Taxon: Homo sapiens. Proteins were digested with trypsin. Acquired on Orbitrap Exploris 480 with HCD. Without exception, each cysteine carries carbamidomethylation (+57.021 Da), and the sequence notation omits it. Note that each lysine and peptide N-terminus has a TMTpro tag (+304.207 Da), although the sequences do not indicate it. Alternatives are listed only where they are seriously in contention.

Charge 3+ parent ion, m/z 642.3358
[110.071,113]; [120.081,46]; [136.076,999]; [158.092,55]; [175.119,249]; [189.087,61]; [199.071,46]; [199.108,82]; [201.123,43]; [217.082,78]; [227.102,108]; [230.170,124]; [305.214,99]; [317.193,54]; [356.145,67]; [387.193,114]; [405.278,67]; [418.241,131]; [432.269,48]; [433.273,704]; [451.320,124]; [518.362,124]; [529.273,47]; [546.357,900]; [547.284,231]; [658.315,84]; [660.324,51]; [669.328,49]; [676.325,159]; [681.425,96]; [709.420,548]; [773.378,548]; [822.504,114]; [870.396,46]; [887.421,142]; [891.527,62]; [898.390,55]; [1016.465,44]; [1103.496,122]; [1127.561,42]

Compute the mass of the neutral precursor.
A neutral mass of 1923.986 Da follows from (m/z − 1.00728) × 3.

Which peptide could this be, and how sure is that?
QIYLSENPEETAAR
Chance of being right: 0.99

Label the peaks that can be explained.
136.076 is imm. Y; 158.092 is y1-NH3; 175.119 is y1; 189.087 is internal-SE-CO; 199.071 is internal-SE-H2O; 199.108 is internal-PE-CO; 201.123 is internal-LS; 217.082 is internal-SE; 227.102 is internal-PE; 305.214 is whole tag; 317.193 is y3; 356.145 is internal-PEE; 387.193 is y7++; 405.278 is a1; 418.241 is y4; 433.273 is b1; 518.362 is a2; 529.273 is y5-H2O; 546.357 is b2; 547.284 is y5; 658.315 is y6-H2O; 676.325 is y6; 681.425 is a3; 709.420 is b3; 773.378 is y7; 822.504 is b4; 870.396 is y8-NH3; 887.421 is y8; 891.527 is b5-H2O; 1016.465 is y9; 1103.496 is y10

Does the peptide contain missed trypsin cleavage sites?
No missed cleavages.